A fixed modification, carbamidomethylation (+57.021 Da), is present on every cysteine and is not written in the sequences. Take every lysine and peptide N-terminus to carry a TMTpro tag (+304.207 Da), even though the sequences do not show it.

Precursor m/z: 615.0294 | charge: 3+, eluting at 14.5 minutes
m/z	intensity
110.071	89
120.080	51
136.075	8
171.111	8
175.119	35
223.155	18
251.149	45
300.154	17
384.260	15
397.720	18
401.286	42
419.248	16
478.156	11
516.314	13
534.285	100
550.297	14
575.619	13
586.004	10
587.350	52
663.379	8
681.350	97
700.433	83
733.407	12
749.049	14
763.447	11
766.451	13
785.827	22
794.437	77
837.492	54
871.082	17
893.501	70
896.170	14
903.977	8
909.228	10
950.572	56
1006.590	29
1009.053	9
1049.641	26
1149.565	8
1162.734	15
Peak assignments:
- b2, 534.29
- b3, 681.35
- Imm-H, 110.07
- y6, 700.43
- b4, 794.44
- b5, 893.50
- y8, 950.57
- y7, 837.49
- y5, 587.35
- Imm-F, 120.08
- int. LH, 251.15
- y3, 401.29
- y1, 175.12
- b6, 1006.59
- y9, 1049.64
- int. LH-CO, 223.16
- int. LAD, 300.15
- y7^2+, 419.25
- y3-NH3, 384.26
- y10, 1162.73
- y4, 516.31
Possible peptides:
1) NDFLVLHLADLIR (prob. 99%)
Elemental formula: C79[13C]7H140N20[15N]2O22
Calculated monoisotopic mass: 1842.0688 Da
Share of listed intensity explained: 81%
Bonds covered: 10 of 12
Protein match: HEAT repeat-containing protein 5A (HEATR5A, Q86XA9)
Location: 1257-1269
Species: Homo sapiens
Neutral mass: 1842.066 Da
Residues whose order the peaks leave open: N1-D2

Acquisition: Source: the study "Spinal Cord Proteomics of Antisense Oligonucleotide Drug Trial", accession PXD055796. The sample material stems from Homo sapiens. Conditions of this sample: run type: fraction series; material: spinal cord tissue; extract: high-pH reversed-phase peptide fraction; fraction: 23. Protease: trypsin. MS/MS on Orbitrap Astral, fragmentation by HCD.